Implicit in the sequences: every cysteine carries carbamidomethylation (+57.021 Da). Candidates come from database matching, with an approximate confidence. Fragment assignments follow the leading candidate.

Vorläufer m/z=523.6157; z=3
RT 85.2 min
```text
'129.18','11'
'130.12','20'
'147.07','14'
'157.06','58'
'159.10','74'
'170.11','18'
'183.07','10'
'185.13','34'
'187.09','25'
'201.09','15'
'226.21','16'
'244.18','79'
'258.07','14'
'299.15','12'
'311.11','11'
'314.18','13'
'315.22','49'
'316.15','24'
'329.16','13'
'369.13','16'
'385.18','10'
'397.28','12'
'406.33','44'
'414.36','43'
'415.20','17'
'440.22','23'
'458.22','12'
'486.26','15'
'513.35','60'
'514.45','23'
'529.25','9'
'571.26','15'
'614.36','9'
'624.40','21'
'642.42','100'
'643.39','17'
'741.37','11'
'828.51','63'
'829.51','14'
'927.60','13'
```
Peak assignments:
147.07  y1 +K
244.18  y2 +P
315.22  y3 +A
414.36  y4 +V
513.35  y5 +V
642.42  y6 +E
828.51  y7 +W
185.13  b2 +AL
314.18  b3 +E
385.18  b4 +A
571.26  b6 +EG
741.37  b8 +AV
529.25  b10++ +WE
129.18  y1-H2O
130.12  y1-NH3
226.21  y2-H2O
397.28  y4-NH3
624.40  y6-H2O
157.06  a2
486.26  a5
927.60  y8 or b9
159.10  imm W
514.45  y5 M+1
643.39  y6 M+1
829.51  y7 M+1
Likeliest peptide: ALEAEGAVWEVVAPK (prob. 99%)
Calculated monoisotopic mass: 1567.8246 Da
Error: +0.4 ppm
Explained intensity: 75%
Backbone bonds with an ion: 11 of 14
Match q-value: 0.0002
Order not shown by the fragments: A1-L2, E5-G6, A7-V8

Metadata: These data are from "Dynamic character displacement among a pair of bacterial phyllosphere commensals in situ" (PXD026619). Species in the dataset: Rhizobium sp. Leaf68 and Sphingomonas sp. Leaf257. The peptides result from digestion with trypsin. Precursors were fragmented using HCD; instrument: Orbitrap Fusion. Low-resolution MS/MS; allow 0.5 m/z on fragment masses.